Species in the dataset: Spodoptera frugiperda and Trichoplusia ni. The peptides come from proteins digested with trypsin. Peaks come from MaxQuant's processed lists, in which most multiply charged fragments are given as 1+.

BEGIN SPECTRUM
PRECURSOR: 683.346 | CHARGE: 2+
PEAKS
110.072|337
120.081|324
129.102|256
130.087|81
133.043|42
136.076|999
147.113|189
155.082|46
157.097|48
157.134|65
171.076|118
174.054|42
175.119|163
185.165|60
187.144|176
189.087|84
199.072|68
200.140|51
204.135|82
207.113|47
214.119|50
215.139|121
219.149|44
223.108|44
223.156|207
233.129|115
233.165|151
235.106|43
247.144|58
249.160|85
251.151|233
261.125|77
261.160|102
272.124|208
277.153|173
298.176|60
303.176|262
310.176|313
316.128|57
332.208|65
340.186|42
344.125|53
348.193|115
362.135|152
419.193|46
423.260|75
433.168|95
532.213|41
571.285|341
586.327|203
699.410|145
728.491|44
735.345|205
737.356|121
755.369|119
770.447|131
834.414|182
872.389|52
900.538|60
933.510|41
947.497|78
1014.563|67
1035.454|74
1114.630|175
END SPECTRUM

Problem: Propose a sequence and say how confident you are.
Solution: GDVFLVGC(cam)TNVGK
Estimated probability: 99%

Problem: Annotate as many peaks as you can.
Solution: 120.081 Imm-F | 129.102 y1-18 | 272.124 b3 | 735.345 y7 | 147.113 y1 | 834.414 y8 | 204.135 y2 | 130.087 y1-17 | 947.497 y9 | 419.193 b4 | 133.043 Imm-C(cam)